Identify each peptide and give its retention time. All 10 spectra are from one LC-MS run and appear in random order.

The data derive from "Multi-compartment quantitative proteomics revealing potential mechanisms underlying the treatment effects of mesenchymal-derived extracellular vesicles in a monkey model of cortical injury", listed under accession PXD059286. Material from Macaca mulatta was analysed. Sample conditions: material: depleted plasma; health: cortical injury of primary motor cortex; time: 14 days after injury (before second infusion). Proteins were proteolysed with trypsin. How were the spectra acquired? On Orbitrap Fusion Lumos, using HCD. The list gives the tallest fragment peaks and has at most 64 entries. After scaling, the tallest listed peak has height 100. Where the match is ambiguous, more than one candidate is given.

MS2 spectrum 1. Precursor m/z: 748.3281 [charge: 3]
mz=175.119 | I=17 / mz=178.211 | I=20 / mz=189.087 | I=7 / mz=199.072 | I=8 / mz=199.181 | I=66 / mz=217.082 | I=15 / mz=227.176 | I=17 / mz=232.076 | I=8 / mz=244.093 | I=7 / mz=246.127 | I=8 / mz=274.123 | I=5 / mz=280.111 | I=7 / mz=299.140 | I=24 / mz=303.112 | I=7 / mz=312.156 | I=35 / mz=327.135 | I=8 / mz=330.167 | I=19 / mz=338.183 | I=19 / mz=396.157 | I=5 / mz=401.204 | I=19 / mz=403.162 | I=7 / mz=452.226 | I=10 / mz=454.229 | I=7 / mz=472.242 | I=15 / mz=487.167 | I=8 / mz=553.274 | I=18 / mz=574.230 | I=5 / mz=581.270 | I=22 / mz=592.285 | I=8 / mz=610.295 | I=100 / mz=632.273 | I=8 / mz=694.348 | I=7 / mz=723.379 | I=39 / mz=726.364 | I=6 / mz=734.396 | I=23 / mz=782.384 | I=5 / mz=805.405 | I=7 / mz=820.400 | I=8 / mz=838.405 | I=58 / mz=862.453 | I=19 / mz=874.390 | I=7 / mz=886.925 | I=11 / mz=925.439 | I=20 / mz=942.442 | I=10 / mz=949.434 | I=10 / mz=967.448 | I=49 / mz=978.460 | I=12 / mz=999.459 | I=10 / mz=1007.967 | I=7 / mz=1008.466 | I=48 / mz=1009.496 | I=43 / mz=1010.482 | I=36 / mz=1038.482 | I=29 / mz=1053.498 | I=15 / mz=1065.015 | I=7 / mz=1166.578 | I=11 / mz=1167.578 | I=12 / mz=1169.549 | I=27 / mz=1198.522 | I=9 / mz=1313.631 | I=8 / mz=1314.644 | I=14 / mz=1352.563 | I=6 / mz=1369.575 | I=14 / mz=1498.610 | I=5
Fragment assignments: 175.119 y1; 338.183 y2; 452.226 y3; 553.274 y4; 610.295 y5; 723.379 y6; 838.405 y7; 967.448 y8; 1038.482 y9; 1198.522 y10; 1369.575 y12; 217.082 b2; 330.167 b3; 401.204 b4; 472.242 b5; 632.273 b6; 592.285 y5-H2O; 820.400 y7-H2O; 949.434 y8-H2O; 1352.563 y12-NH3; 199.072 b2-H2O; 312.156 b3-H2O; 454.229 b5-H2O; 189.087 a2; 232.076 internal AC[+57.0215]; 246.127 internal C[+57.0215]L-CO; 274.123 internal C[+57.0215]L; 303.112 internal AAC[+57.0215]; 403.162 internal C[+57.0215]LE
Call: DTLAAC[+57.0215]LEGNC[+57.0215]AEDLGTNYR
Confidence in the match: firm, 99%
Also possible: n/a
Looks chimeric with: LIDQYGTHFLQSGSLGGEYR [z=3] - 227.176 b2; 581.270 y5; 694.348 y6; 925.439 y9; 1053.498 y10; 1166.578 y11
tR = 88.4 min

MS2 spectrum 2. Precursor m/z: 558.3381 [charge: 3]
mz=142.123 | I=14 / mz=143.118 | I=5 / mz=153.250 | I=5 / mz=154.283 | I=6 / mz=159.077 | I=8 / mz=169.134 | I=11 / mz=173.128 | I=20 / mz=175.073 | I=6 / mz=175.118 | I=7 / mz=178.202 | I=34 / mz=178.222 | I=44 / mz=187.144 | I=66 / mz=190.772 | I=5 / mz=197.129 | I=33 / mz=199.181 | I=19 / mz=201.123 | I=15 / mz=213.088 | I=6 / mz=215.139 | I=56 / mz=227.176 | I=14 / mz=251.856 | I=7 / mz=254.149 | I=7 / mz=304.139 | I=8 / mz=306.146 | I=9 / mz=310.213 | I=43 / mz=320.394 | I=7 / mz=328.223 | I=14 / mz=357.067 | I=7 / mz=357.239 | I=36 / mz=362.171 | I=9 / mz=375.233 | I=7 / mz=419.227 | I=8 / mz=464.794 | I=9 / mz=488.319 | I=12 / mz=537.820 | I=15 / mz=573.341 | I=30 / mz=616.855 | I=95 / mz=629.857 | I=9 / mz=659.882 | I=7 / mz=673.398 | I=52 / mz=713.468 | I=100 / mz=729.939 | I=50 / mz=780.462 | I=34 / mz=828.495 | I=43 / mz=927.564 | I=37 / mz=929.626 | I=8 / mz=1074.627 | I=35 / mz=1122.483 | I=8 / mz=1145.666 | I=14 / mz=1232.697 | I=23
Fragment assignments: 175.118 y1; 375.233 y3; 488.319 y4; 713.468 y6; 357.239 y6^2; 828.495 y7; 927.564 y8; 1074.627 y9; 537.820 y9^2; 1145.666 y10; 573.341 y10^2; 1232.697 y11; 616.855 y11^2; 673.398 y12^2; 729.939 y13^2; 780.462 y14^2; 215.139 b2; 328.223 b3; 197.129 b2-H2O; 310.213 b3-H2O; 187.144 a2; 159.077 internal SA; 173.128 internal LS-CO; 199.181 internal LL-CO; 201.123 internal LS; 213.088 internal DP; 227.176 internal LL; 306.146 internal SAF; 362.171 internal FVD; 419.227 internal LSAF
Call: ITLLSAFVDPKITVR
Confidence in the match: firm, 99%
Also possible: n/a
tR = 128.2 min

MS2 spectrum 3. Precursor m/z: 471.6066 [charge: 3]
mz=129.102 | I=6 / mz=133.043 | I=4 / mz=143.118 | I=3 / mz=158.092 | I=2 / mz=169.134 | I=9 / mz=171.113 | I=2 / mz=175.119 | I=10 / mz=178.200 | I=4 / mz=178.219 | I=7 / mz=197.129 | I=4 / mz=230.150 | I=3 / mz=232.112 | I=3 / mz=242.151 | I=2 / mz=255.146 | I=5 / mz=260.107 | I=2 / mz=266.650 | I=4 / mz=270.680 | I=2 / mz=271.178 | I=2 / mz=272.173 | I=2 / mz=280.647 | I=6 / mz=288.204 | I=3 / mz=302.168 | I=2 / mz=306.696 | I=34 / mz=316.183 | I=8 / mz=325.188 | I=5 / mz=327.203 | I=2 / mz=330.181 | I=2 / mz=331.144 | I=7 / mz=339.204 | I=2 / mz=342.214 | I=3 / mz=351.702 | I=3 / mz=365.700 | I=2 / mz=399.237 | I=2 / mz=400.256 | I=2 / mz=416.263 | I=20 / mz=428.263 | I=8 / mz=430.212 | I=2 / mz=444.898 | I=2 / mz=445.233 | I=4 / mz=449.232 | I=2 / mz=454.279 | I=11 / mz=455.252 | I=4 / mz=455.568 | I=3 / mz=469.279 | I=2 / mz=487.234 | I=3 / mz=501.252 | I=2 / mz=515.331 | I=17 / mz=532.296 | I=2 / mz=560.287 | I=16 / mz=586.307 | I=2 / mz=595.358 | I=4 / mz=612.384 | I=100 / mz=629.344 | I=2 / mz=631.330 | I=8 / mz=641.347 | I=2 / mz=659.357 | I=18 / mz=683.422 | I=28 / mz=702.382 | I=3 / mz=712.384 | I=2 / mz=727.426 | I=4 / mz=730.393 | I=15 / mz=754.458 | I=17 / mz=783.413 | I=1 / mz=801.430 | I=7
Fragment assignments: 175.119 y1; 288.204 y2; 416.263 y3; 515.331 y4; 612.384 y5; 306.696 y5^2; 683.422 y6; 342.214 y6^2; 754.458 y7; 230.150 b2; 400.256 b4; 560.287 b5; 280.647 b5^2; 659.357 b6; 330.181 b6^2; 730.393 b7; 365.700 b7^2; 801.430 b8; 158.092 y1-NH3; 271.178 y2-NH3; 399.237 y3-NH3; 595.358 y5-NH3; 641.347 b6-H2O; 712.384 b7-H2O; 783.413 b8-H2O; 532.296 a5; 143.118 internal GL-CO; 169.134 internal PV-CO; 171.113 internal GL; 197.129 internal PV; 232.112 internal C[+57.0215]V-CO; 242.151 internal QL; 260.107 internal C[+57.0215]V; 325.188 internal PVQ; 331.144 internal GLC[+57.0215]; 339.204 internal VAAP; 430.212 internal GLC[+57.0215]V; 133.043 imm(C(cam))
Call: TKGLC[+57.0215]VAAPVQLR
Confidence in the match: firm, 99%
Also possible: n/a
tR = 62.2 min

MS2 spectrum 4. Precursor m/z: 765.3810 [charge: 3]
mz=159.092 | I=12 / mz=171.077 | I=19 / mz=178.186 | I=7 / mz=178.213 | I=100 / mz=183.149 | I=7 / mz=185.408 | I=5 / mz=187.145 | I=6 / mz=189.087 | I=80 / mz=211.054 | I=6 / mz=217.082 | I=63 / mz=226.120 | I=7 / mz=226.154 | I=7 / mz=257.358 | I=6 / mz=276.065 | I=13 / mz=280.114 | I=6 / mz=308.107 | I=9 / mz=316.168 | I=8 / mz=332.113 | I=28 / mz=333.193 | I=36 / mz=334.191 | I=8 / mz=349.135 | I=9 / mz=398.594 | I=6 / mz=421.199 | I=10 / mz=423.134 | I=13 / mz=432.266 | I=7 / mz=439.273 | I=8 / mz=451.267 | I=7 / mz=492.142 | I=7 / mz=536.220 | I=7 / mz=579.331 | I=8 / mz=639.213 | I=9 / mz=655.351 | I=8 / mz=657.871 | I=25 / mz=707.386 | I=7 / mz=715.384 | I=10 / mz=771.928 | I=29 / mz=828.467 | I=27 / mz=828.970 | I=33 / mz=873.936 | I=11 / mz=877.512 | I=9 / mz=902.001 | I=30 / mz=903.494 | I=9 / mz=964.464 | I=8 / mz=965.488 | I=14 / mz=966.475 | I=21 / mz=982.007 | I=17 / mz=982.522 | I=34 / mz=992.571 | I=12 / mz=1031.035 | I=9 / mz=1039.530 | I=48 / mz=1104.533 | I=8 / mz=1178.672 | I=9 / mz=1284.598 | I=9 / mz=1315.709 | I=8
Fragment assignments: 333.193 y2; 432.266 y3; 579.331 y4; 877.512 y7; 439.273 y7^2; 992.571 y8; 657.871 y11^2; 715.384 y12^2; 771.928 y13^2; 828.467 y14^2; 902.001 y15^2; 982.007 y16^2; 1039.530 y17^2; 217.082 b2; 332.113 b3; 492.142 b4; 639.213 b5; 316.168 y2-NH3; 1031.035 y17-NH3^2; 189.087 a2; 276.065 internal DC[+57.0215]; 280.114 internal C[+57.0215]F-CO; 308.107 internal C[+57.0215]F; 423.134 internal DC[+57.0215]F; 536.220 internal DC[+57.0215]FI; 159.092 imm(W); 828.970 y14^2 13C
Call: SEDC[+57.0215]FILDHGKDGKIFVWK
Confidence in the match: firm, 99%
Also possible: n/a
tR = 85.6 min

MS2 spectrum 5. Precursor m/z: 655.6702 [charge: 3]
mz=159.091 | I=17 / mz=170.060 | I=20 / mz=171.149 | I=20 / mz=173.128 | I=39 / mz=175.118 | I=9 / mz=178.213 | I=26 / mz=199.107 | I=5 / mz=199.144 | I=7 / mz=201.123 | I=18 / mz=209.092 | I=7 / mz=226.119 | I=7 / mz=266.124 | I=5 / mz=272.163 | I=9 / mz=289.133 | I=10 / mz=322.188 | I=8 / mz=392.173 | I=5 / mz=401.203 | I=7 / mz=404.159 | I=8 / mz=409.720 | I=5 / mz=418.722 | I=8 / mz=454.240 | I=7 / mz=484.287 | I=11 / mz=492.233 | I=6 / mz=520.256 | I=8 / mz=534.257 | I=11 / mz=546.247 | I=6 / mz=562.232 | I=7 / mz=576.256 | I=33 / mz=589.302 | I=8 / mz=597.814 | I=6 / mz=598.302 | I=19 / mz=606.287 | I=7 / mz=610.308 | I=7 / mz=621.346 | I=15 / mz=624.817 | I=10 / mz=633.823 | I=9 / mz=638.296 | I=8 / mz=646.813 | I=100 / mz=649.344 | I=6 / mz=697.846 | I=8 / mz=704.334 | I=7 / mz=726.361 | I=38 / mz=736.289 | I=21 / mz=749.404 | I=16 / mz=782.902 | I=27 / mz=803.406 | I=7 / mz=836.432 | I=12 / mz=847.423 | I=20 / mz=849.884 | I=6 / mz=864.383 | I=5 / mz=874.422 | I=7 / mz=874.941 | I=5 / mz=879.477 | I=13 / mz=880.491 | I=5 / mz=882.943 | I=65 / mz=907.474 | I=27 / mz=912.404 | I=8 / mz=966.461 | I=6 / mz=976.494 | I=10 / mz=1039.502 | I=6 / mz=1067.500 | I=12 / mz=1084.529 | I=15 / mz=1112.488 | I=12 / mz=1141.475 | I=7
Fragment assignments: 175.118 y1; 322.188 y2; 226.119 y3^2; 697.846 y11^2; 726.361 y12^2; 782.902 y13^2; 847.423 y14^2; 882.943 y15^2; 201.123 b2; 272.163 b3; 401.203 b4; 874.422 y15-NH3^2; 173.128 a2
Call: SLAELGGHLDRHVEEFR
Confidence in the match: firm, 99%
Also possible: n/a
tR = 61.4 min

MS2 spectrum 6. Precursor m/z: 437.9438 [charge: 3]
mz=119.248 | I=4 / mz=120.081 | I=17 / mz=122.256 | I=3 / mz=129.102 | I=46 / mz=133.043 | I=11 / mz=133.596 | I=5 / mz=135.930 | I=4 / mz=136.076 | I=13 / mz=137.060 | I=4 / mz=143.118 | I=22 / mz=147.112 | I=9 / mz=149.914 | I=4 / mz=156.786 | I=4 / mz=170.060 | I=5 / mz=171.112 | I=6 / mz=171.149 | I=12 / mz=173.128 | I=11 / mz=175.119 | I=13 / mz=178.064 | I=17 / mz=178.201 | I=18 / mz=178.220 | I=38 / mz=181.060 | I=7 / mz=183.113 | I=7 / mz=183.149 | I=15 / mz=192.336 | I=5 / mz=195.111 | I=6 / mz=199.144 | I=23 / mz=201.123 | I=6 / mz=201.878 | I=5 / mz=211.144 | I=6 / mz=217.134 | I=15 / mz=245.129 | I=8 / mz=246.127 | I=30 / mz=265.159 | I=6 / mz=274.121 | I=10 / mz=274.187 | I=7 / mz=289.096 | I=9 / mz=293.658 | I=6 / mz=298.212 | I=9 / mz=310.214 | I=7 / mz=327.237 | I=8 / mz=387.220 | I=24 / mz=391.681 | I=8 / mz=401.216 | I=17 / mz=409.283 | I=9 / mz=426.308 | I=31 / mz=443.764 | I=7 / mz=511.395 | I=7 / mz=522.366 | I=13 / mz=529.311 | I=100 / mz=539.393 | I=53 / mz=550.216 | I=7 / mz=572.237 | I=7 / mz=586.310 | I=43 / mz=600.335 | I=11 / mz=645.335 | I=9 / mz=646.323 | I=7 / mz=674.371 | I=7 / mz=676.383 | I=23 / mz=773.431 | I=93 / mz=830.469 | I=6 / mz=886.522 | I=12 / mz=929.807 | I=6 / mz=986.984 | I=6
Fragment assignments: 147.112 y1; 529.311 y4; 265.159 y4^2; 676.383 y5; 773.431 y6; 387.220 y6^2; 886.522 y7; 443.764 y7^2; 327.237 b3; 426.308 b4; 539.393 b5; 129.102 y1-H2O; 211.144 b2-NH3; 310.214 b3-NH3; 409.283 b4-NH3; 522.366 b5-NH3; 511.395 a5; 171.149 internal VV-CO; 199.144 internal VV; 217.134 internal PF-CO; 245.129 internal PF; 298.212 internal VVV; 120.081 imm(F)
Call: KVVVLPFPREK
Confidence in the match: firm, 99%
Also possible: n/a
tR = 53.9 min

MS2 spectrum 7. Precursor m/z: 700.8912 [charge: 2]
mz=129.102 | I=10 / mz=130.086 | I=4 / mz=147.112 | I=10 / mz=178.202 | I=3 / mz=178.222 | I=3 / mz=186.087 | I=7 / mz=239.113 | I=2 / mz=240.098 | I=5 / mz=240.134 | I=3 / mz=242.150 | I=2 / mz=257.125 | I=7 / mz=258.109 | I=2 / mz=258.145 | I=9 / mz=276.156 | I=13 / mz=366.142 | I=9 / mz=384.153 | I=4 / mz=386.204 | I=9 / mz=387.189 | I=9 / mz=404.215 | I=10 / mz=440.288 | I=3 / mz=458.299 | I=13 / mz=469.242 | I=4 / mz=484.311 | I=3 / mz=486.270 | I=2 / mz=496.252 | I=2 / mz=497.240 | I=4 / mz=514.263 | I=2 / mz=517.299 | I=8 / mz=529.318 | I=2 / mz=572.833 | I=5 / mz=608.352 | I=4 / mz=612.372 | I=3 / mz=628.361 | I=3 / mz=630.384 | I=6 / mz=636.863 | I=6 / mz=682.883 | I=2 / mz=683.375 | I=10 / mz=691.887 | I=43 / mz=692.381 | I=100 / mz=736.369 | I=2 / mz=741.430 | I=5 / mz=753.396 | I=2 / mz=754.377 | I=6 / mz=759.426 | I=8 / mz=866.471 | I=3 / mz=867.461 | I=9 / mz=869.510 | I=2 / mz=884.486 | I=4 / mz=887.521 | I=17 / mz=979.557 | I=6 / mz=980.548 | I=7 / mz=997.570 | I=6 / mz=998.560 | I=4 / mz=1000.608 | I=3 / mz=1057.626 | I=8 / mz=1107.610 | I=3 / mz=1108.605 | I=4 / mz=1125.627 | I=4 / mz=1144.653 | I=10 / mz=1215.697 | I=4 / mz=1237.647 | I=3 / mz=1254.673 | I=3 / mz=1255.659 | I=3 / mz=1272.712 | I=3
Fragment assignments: 147.112 y1; 276.156 y2; 404.215 y3; 517.299 y4; 630.384 y5; 759.426 y6; 887.521 y7; 1000.608 y8; 1057.626 y9; 529.318 y9^2; 1144.653 y10; 572.833 y10^2; 1215.697 y11; 608.352 y11^2; 1272.712 y12; 636.863 y12^2; 186.087 b2; 257.125 b3; 514.263 b6; 386.204 b8^2; 884.486 b9; 997.570 b10; 1125.627 b11; 1254.673 b12; 129.102 y1-H2O; 130.086 y1-NH3; 258.145 y2-H2O; 387.189 y3-NH3; 612.372 y5-H2O; 869.510 y7-H2O; 239.113 b3-H2O; 240.098 b3-NH3; 384.153 b5-NH3; 496.252 b6-H2O; 497.240 b6-NH3; 753.396 b8-H2O; 754.377 b8-NH3; 866.471 b9-H2O; 867.461 b9-NH3; 979.557 b10-H2O; 980.548 b10-NH3; 1107.610 b11-H2O; 1108.605 b11-NH3; 1237.647 b12-NH3; 486.270 a6; 691.887 precursor-H2O^2; 692.381 precursor-NH3^2; 242.150 internal IQ; 258.109 internal QE; 484.311 internal IKEI
Call: QGASGIKEIIQEK
Confidence in the match: firm, 99%
Also possible: n/a
tR = 44.1 min

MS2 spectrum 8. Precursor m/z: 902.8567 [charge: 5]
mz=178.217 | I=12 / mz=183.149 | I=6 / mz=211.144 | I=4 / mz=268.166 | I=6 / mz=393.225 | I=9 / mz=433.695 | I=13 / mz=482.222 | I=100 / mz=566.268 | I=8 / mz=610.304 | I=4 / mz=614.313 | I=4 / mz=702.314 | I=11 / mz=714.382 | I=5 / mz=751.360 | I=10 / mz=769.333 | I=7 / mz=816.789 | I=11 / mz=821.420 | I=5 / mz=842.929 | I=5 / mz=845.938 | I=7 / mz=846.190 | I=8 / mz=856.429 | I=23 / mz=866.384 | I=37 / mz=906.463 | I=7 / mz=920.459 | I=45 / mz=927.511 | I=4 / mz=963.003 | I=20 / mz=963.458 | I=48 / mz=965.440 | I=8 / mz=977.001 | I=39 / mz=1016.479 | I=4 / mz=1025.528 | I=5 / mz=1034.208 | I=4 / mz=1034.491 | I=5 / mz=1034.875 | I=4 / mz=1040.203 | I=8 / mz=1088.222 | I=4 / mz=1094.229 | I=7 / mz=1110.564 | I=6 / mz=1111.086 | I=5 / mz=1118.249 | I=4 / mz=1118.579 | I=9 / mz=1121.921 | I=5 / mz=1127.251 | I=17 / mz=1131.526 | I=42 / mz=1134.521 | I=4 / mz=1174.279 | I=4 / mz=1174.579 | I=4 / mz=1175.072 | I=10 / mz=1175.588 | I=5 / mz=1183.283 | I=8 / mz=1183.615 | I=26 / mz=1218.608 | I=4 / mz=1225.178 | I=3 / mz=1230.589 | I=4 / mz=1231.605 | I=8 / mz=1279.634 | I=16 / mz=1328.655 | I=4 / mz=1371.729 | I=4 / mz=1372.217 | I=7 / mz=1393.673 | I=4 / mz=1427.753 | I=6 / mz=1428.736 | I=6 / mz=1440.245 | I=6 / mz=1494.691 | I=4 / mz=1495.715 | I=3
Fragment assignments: 393.225 y3; 769.333 y6; 866.384 y7; 433.695 y7^2; 482.222 y8^2; 1131.526 y10; 566.268 y10^2; 1230.589 y11; 1174.579 y20^2; 1279.634 y22^2; 1121.921 y29^3; 1183.615 y31^3; 702.314 b6; 751.360 b13^2; 856.429 b15^2; 920.459 b16^2; 977.001 b17^2; 1025.528 b18^2; 1371.729 b24^2; 1440.245 b25^2; 1094.229 b28^3; 1127.251 b29^3; 1183.283 b31^3; 183.149 internal PL-CO; 211.144 internal PL; 268.166 internal PLG; 1175.072 y20^2 13C
Call: C[+57.0215]RWGAAPYQGRPTPLQLPLGFLYVHHTYVPAPPC[+57.0215]TDFAR
Confidence in the match: firm, 99%
Also possible: n/a
tR = 130.1 min

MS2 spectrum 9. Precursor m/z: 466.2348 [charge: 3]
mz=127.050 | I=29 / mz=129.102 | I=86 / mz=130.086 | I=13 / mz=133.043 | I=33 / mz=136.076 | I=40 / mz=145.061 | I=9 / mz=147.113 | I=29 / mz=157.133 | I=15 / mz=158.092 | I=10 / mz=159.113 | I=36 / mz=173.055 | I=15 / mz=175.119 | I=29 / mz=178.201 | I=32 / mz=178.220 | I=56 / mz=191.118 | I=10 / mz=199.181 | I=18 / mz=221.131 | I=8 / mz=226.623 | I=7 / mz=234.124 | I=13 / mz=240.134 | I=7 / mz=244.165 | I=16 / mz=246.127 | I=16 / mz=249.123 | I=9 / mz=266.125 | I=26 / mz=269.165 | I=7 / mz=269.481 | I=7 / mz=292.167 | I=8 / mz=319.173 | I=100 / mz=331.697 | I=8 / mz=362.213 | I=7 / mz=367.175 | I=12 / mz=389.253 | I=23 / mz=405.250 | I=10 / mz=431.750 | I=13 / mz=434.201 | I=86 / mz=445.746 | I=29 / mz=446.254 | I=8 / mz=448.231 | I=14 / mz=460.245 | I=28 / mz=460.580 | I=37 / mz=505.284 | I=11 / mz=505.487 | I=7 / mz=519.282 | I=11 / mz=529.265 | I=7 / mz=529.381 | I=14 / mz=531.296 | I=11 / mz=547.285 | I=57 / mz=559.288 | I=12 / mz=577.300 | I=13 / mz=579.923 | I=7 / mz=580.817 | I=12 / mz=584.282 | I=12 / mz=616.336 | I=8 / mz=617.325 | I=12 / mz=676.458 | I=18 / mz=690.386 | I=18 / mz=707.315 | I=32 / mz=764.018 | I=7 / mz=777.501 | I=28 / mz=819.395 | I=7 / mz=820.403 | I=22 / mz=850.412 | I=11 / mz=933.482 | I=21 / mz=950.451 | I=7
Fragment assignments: 175.119 y1; 319.173 y3; 434.201 y4; 547.285 y5; 707.315 y6; 820.403 y7; 933.482 y8; 531.296 y9^2; 173.055 b2; 577.300 b5; 690.386 b6; 850.412 b7; 158.092 y1-NH3; 559.288 b5-H2O; 145.061 a2; 405.250 internal YKL; 133.043 imm(C(cam)); 136.076 imm(Y)
Call: GDYKLLC[+57.0215]LDGSR
Confidence in the match: firm, 99%
Also possible: n/a
tR = 62.5 min

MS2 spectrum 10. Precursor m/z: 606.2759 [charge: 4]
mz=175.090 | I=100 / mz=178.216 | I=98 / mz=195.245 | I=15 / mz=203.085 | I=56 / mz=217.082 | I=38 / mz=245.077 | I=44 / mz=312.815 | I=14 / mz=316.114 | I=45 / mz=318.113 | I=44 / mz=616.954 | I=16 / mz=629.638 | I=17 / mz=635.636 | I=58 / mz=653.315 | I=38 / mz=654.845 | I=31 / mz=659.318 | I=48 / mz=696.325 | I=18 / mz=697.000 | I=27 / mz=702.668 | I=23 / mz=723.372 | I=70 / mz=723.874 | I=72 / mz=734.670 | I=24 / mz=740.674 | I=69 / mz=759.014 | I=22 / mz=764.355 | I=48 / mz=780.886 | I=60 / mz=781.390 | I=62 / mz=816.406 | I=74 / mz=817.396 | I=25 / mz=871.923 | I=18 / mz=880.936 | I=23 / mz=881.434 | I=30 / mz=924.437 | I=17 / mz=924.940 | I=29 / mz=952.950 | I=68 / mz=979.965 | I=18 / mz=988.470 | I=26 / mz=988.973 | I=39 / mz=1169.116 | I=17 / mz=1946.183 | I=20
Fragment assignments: 654.845 y12^2; 723.372 y13^2; 780.886 y14^2; 816.406 y15^2; 880.936 y16^2; 924.437 y17^2; 952.950 y18^2; 635.636 y18^3; 988.470 y19^2; 659.318 y19^3; 740.674 y21^3; 764.355 y22^3; 203.085 b2; 318.113 b3; 871.923 y16-H2O^2; 979.965 y19-NH3^2; 175.090 a2; 217.082 internal SE; 245.077 internal DE; 316.114 internal ADE; 723.874 y13^2 13C; 781.390 y14^2 13C; 881.434 y16^2 13C; 924.940 y17^2 13C; 988.973 y19^2 13C
Call: MADEAGSEADHEGTHSTKRGHAK
Confidence in the match: firm, 99%
Also possible: n/a
tR = 18.1 min